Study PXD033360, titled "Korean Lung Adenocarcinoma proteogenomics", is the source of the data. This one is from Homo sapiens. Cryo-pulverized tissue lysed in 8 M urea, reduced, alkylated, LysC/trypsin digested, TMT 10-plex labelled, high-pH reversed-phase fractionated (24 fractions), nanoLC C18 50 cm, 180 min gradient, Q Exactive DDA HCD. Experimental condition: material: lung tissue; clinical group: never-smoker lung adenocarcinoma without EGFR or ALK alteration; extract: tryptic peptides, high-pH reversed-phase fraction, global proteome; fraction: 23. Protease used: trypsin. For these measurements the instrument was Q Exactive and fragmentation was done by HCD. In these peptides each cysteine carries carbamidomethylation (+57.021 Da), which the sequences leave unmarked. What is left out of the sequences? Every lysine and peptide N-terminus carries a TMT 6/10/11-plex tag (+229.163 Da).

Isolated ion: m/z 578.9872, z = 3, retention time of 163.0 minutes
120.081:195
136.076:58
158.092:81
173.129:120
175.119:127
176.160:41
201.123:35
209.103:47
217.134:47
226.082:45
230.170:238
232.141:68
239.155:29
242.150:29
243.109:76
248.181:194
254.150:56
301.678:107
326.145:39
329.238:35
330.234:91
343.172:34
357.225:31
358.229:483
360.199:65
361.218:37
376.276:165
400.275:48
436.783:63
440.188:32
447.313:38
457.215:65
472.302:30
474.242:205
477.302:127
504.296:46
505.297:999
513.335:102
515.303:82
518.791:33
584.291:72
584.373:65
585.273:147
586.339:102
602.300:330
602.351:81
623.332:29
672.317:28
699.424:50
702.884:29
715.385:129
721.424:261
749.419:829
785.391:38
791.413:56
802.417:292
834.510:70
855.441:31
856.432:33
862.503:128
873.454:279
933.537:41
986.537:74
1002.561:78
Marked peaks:
F immonium: 120.08
y1-17: 158.09
SI-28 internal: 173.13
y1: 175.12
SI internal: 201.12
intact tag: 230.17
y2: 232.14
IQ internal: 242.15
QN internal: 243.11
a1: 330.23
y3-17: 343.17
b1: 358.23
y3: 360.20
y4-17: 457.22
y4: 474.24
a2: 477.30
b2: 505.30
y5-17: 585.27
y5: 602.30
b3: 602.35
y6: 715.39
a4: 721.42
b4: 749.42
y7-17: 785.39
y7: 802.42
a5: 834.51
y8-18: 855.44
y8-17: 856.43
b5: 862.50
y8: 873.45
b6: 933.54
y9: 986.54
b7-18: 1002.56
Top candidate: QFPFLASIQNQGR
Probability: 0.99
PTMs: only the fixed ones
Molecular formula: C76[13C]4H124N21[15N]O21
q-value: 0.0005
Observed mass: 1733.940 Da